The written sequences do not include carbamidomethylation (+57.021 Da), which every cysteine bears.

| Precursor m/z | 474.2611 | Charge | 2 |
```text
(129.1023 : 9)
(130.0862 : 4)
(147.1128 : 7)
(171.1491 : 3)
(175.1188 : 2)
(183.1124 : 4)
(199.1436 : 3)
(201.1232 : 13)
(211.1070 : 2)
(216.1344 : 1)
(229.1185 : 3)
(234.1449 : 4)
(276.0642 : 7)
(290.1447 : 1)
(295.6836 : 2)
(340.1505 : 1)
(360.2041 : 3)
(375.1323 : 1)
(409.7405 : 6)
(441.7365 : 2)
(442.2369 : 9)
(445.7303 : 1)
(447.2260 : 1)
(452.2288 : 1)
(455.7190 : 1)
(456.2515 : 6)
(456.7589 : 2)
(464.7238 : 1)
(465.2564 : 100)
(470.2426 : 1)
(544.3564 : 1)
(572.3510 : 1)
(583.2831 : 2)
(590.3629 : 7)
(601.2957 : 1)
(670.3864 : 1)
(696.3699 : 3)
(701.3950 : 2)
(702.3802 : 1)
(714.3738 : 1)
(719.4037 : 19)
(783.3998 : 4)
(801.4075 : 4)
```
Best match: EVESRISK (99%)
PTMs: none
Chemical formula: C39H70N12O15
Calculated mass: 946.5084 Da
Mass error: -0.8 ppm
Intensity explained: 80%
Bonds covered: 6 of 7
Observed mass: 946.508 Da
Residues whose order the peaks leave open: S4-R5
Explained peaks:
  129.1023 y1-H2O
  130.0862 y1-NH3
  147.1128 y1
  201.1232 a2
  211.1070 b2-H2O
  216.1344 y2-H2O
  229.1185 b2
  234.1449 y2
  295.6836 y5 2+
  340.1505 b3-H2O
  360.2041 y6 2+
  409.7405 y7 2+
  465.2564 parent-H2O 2+
  572.3510 y5-H2O
  583.2831 b5-H2O
  590.3629 y5
  601.2957 b5
  696.3699 b6-H2O
  701.3950 y6-H2O
  702.3802 y6-NH3
  714.3738 b6
  719.4037 y6
  783.3998 b7-H2O
  801.4075 b7

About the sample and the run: Conditions of this sample: run type: standard. These are HCD spectra. The sample consists of synthetic peptides.